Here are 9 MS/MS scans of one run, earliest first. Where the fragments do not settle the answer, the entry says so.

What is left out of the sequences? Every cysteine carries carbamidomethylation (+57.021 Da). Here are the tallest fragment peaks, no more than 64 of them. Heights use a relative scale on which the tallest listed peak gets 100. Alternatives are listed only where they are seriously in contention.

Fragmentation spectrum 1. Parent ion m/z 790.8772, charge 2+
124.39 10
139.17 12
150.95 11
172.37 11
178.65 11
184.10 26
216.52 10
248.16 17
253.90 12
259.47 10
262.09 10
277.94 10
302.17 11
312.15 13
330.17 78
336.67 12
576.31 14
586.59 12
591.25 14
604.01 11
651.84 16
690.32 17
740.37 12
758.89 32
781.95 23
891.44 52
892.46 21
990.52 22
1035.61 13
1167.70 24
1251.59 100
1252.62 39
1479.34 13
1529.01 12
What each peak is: 248.16 [y2 +TK]; 576.31 [y5 +QEA]; 891.44 [y8 +SDI]; 990.52 [y9 +V]; 1251.59 [y11 +NM(+15.99)]; 330.17 [b2 +TK(+100.02)]; 591.25 [b4 +NM(+15.99)]; 690.32 [b5 +V]; 312.15 [b2-H2O]; 302.17 [a2]; 262.09 [NM(+15.99) internal]
Potential peptides:
  TK(+100.02)NM(+15.99)VSDIQEATK [0.90]

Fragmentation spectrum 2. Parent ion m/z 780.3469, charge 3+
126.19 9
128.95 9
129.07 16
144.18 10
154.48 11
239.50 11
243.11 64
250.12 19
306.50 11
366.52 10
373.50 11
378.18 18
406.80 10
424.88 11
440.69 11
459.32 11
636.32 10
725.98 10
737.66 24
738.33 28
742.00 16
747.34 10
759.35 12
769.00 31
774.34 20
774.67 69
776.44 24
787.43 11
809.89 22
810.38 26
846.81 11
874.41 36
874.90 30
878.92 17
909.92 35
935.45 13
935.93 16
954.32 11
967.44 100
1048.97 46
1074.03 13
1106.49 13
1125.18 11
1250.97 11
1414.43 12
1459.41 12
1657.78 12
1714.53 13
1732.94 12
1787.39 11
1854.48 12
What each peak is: 776.44 [y5]; 636.32 [y9++]; 809.89 [y12++ +EM(+15.99)A]; 874.41 [y13++ +E]; 909.92 [y14++ +A]; 967.44 [y15++ +D]; 1048.97 [y16++ +Y]; 737.66 [y17+++ +N]; 129.07 [b2 +GA]; 243.11 [b3 +N]; 774.34 [p-H2O+++]; 774.67 [p-NH3+++]
Potential peptides:
  GANYDAEEM(+15.99)AHDDKPLYK(+100.02)R [0.90]

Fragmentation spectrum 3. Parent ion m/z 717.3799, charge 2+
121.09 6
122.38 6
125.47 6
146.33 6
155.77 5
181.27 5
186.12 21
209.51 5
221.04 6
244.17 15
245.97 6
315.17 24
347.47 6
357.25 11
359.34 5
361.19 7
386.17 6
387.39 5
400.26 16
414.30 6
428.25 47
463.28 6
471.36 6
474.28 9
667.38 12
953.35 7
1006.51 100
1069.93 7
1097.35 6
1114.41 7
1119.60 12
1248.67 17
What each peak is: 1006.51 [y7]; 1119.60 [y8 +I]; 186.12 [b2 +GK]; 315.17 [b3 +E]; 428.25 [b4 +I]; 400.26 [a4]
Potential peptides:
  GKEIPYELEK(+100.02)K [0.65]
  GKEIPYELEKK(+100.02) [0.25]
The fragments leave the site open.

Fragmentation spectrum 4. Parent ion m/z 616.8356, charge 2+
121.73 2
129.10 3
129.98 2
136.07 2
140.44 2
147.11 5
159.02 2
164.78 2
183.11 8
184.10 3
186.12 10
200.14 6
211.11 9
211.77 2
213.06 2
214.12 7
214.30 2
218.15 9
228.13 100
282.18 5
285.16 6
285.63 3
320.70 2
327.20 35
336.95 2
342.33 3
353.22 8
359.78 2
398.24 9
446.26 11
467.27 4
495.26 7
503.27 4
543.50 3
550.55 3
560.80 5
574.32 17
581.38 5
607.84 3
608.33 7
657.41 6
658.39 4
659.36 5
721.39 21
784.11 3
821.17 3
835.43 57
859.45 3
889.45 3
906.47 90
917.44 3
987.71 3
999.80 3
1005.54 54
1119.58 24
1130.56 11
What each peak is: 147.11 [y1 +K]; 218.15 [y2 +A]; 446.26 [y3 +K(+100.02)]; 574.32 [y4 +Q]; 721.39 [y5 +F]; 835.43 [y6 +N]; 906.47 [y7 +A]; 1005.54 [y8 +V]; 503.27 [y8++]; 1119.58 [y9 +N]; 228.13 [b2 +IN]; 327.20 [b3 +V]; 398.24 [b4 +A]; 129.10 [y1-H2O]; 889.45 [y7-NH3]; 211.11 [b2-NH3]; 495.26 [b5-NH3]; 200.14 [a2]; 186.12 [NV-CO internal]; 214.12 [NV internal]; 285.16 [NVA internal]
Potential peptides:
  INVANFQK(+100.02)AK [0.99]

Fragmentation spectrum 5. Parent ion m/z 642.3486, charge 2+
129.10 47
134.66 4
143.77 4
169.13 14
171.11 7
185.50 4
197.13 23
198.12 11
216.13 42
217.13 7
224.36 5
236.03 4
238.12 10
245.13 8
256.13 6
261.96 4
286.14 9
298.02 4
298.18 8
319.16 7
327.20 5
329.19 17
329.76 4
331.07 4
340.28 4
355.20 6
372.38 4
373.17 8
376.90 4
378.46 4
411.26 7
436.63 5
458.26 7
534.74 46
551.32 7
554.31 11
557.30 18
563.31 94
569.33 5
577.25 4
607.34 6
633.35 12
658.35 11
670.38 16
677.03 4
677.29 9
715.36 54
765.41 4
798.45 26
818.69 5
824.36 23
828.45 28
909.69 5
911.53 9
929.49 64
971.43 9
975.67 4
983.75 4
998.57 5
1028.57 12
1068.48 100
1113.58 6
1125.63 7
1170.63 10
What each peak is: 329.19 [y3 +GPR]; 557.30 [y4 +K(+100.02)]; 670.38 [y5 +I]; 798.45 [y6 +Q]; 911.53 [y7 +I]; 998.57 [y8 +S]; 1113.58 [y9 +D]; 1170.63 [y10 +G]; 171.11 [b2 +IG]; 286.14 [b3 +D]; 373.17 [b4 +S]; 633.35 [p-H2O++]
Potential peptides:
  IGDSIQIK(+100.02)GPR [0.90]

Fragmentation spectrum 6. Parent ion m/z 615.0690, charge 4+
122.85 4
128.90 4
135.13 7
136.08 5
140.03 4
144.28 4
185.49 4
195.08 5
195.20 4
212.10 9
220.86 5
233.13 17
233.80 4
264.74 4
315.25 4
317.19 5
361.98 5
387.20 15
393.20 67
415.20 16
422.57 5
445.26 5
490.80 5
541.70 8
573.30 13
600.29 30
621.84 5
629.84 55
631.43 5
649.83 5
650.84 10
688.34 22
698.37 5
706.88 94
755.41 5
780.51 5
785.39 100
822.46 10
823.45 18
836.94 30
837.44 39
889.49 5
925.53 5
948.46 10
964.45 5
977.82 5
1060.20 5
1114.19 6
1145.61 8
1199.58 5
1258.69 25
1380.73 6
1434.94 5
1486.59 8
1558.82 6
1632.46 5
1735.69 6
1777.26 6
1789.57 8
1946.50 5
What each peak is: 317.19 [y3 +AAR]; 445.26 [y4 +Q]; 688.34 [y6 +NE]; 785.39 [y7 +P]; 393.20 [y7++]; 948.46 [y8 +Y]; 1199.58 [y11 +PGP]; 600.29 [y11++]; 1145.61 [b9]; 573.30 [b9++]; 1258.69 [b10 +I]; 629.84 [b10++]; 706.88 [b12++ +PG]; 755.41 [b13++ +P]; 836.94 [b14++ +Y]; 698.37 [b12-NH3++]; 212.10 [PN internal]; 415.20 [PGPY internal]; 136.08 [Y immonium]; 837.44 [b14++ isotope]
Potential peptides:
  KRPGK(+100.02)LSDYIPGPYPNEQAAR [0.60]
  K(+100.02)RPGKLSDYIPGPYPNEQAAR [0.30]
The fragments leave the site open.

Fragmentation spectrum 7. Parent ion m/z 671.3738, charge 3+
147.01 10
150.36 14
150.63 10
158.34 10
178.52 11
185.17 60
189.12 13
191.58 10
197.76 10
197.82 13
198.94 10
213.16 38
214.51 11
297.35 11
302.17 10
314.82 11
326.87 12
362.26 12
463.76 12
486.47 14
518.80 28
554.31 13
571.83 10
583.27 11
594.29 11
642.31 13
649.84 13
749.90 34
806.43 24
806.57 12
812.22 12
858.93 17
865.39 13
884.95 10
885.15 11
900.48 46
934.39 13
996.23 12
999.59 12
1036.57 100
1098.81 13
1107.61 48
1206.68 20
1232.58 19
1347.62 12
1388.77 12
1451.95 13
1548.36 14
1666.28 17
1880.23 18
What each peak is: 1036.57 [y9]; 518.80 [y9++]; 1107.61 [y10 +A]; 554.31 [y10++]; 1206.68 [y11 +V]; 749.90 [y13++ +YE]; 900.48 [y16++ +STI]; 213.16 [b2 +LV]; 806.43 [b7]; 185.17 [a2]
Potential peptides:
  LVSTIYEVAPGVLTKHGK(+100.02) [0.60]
  LVSTIYEVAPGVLTK(+100.02)HGK [0.30]
The fragments leave the site open.

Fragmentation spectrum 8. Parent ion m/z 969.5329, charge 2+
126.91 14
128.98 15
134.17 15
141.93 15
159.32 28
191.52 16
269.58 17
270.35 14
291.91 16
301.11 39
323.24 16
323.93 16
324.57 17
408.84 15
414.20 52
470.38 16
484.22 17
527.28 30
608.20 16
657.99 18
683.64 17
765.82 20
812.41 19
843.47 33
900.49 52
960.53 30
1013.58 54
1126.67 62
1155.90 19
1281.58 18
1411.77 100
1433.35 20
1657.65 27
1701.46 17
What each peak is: 843.47 [y8]; 900.49 [y9 +G]; 1013.58 [y10 +I]; 1411.77 [y13 +GK(+100.02)I]; 301.11 [b3 +DGQ]; 414.20 [b4 +L]; 527.28 [b5 +I]; 812.41 [b7 +GK(+100.02)]; 960.53 [p-H2O++]
Potential peptides:
  DGQLIGK(+100.02)IIGANPTALEK [0.90]

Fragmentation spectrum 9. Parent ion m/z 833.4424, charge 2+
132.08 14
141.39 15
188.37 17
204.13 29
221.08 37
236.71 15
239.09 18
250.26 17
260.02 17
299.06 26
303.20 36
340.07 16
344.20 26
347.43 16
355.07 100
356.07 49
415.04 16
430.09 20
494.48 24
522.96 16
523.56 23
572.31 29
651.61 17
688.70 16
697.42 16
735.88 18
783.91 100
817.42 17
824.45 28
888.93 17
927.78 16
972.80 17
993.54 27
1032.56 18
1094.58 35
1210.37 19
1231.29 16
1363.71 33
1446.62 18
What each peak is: 204.13 [y2 +GK]; 303.20 [y3 +V]; 993.54 [y9]; 1094.58 [y10 +T]; 783.91 [y13++ +PFK(+100.02)]; 344.20 [b3 +VPF]; 572.31 [b4 +K(+100.02)]; 824.45 [p-H2O++]
Potential peptides:
  VPFK(+100.02)TLDSFLDVGK [0.90]

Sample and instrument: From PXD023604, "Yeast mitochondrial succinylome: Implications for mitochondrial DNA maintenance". This sample is of Saccharomyces cerevisiae origin. The study maps lysine succinylation of proteins in purified mitochondria of Saccharomyces cerevisiae. Mitoplasts from wild type and an LSC1 deletion strain (succinyl-CoA ligase subunit) were analysed in biological triplicates, with anti-succinyllysine enrichment and a protein background aliquot. Conditions of this sample: material: mitochondria (mitoplasts); genotype: wild type; extract: anti-succinyllysine enrichment. Proteins were proteolysed with trypsin. For these measurements the instrument was LTQ Orbitrap Elite and fragmentation was done by HCD.